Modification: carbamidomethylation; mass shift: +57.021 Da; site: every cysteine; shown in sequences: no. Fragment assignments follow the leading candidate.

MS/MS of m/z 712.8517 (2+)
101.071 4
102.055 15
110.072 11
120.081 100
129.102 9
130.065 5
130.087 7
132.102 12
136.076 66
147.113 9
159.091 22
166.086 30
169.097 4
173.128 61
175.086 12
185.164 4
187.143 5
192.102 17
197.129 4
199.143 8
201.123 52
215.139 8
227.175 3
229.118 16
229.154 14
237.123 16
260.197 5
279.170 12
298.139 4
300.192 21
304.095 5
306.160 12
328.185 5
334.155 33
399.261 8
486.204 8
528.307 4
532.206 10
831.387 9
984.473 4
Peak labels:
120.081	immonium F
173.128	a2
201.123	b2
166.086	y1
300.192	b3
229.118	internal VE
102.055	immonium E
279.170	y2
831.387	b8
199.143	internal VV
399.261	b4
328.185	internal VVE
304.095	internal MGD
528.307	b5
First choice: TVVVEMGDVESLF - 0.99
PTMs: none | Matched intensity: 53% | Backbone bonds with an ion: 7 of 12 | Measured neutral mass: 1423.689 Da | Order not shown by the fragments: T1-V2, M6-D8, V9-S11

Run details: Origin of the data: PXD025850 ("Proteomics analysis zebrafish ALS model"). The sample derives from Danio rerio. Digest: trypsin. Spectra from Q Exactive.